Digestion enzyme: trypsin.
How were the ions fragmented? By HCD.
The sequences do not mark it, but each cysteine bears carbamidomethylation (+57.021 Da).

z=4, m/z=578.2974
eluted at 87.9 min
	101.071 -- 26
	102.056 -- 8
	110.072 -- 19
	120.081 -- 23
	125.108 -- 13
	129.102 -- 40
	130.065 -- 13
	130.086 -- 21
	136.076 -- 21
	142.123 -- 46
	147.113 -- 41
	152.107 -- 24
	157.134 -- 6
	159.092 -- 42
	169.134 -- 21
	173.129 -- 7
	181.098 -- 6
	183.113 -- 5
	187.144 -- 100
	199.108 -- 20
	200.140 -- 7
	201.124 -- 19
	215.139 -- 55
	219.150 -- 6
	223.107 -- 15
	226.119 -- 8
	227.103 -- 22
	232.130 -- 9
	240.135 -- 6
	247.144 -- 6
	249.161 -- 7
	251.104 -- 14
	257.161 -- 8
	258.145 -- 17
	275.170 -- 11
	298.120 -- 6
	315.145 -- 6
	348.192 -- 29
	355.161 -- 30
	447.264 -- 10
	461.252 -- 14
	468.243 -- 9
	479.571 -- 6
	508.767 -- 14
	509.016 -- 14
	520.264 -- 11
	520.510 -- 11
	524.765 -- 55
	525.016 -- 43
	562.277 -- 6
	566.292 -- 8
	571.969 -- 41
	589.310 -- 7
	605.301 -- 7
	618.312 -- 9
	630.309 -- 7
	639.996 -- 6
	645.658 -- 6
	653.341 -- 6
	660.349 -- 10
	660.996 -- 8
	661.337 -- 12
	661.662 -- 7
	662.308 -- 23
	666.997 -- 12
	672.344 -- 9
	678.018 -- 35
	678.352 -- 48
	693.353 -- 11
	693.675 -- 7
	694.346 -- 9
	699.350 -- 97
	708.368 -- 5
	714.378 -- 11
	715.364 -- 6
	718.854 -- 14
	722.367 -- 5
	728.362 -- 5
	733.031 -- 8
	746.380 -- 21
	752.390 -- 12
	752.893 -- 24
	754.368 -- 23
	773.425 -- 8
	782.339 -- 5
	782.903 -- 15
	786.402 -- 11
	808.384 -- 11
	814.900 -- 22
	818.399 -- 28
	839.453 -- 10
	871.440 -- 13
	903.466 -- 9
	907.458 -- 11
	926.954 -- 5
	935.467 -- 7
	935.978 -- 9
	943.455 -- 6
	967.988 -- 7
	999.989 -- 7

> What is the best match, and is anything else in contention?
LTPEQLHSM[Oxidation]RQAELAQWQK - firm

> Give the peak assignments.
101.071 -> imm Q, 102.056 -> imm E, 110.072 -> imm H, 129.102 -> y1-H2O, 130.086 -> y1-NH3, 147.113 -> y1, 159.092 -> imm W, 187.144 -> a2, 215.139 -> b2, 257.161 -> y2-H2O, 258.145 -> y2-NH3, 275.170 -> y2, 355.161 -> int PEQ, 461.252 -> y3, 468.243 -> int PEQL, 524.765 -> y17^4+, 525.016 -> y17^4+ iso1, 589.310 -> y4, 605.301 -> b10^2+, 660.349 -> y5, 666.997 -> y16^3+, 694.346 -> y11-NH3^2+, 699.350 -> y17^3+, 733.031 -> y18^3+, 746.380 -> y12^2+, 773.425 -> y6, 782.903 -> y13-CH4SO^2+, 814.900 -> y13^2+, 871.440 -> y14^2+, 926.954 -> y15-NH3^2+, 935.467 -> y15^2+, 967.988 -> y16-CH4SO^2+, 999.989 -> y16^2+